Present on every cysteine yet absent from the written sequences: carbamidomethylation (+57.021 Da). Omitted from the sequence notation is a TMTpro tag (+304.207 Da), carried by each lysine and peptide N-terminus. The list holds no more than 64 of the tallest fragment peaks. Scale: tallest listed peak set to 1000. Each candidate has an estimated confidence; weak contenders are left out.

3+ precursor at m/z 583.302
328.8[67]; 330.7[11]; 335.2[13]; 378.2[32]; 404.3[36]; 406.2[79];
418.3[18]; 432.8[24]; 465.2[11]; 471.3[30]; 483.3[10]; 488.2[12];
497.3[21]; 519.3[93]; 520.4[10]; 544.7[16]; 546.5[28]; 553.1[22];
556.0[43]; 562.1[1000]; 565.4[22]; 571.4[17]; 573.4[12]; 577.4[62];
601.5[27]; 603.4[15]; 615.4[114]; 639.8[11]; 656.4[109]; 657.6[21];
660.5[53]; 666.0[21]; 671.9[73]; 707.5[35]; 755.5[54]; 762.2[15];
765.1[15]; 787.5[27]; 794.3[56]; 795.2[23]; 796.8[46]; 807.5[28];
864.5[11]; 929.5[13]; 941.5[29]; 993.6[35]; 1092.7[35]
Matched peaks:
406.2: y3 +ACR
519.3: y4 +L
656.4: y5 +H
328.8: y5^2
755.5: y6 +V
378.2: y6^2
941.5: y8 +GE
471.3: y8^2
666.0: y13^2
546.5: b3 +IGA
603.4: b4 +G
660.5: b5 +G
807.5: b6 +M(ox)
864.5: b7 +G
432.8: b7^2
993.6: b8 +E
497.3: b8^2
1092.7: b9 +V
615.4: b10^2 +H
671.9: b11^2 +L
707.5: b12^2 +A
787.5: b13^2 +C
520.4: y4 iso1
Shortlist:
- IGAGGM(ox)GEVHLACR - high
Share of listed intensity explained: 40%
Backbone bonds with an ion: 12 of 13
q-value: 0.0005
Protein: Protein kinase domain-containing protein (DEJ46_14245, A0A5P2APH7)
Position in protein: 22-35
Measured neutral mass: 1746.884 Da

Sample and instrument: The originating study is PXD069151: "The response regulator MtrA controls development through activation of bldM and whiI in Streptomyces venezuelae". The sample was sourced from Streptomyces venezuelae. Experimental condition: strain: NRRL B-65442; material: mycelium from agar colonies; time: 5 days; mixed channels: wild type and mtrA deletion, each on MYM agar and R2YE agar; genome: NZ_CP018074.1. The proteins underwent trypsin digestion. The instrument was Orbitrap Eclipse, and the fragmentation method was CID. The fragment scans are low resolution (about ±0.5 m/z).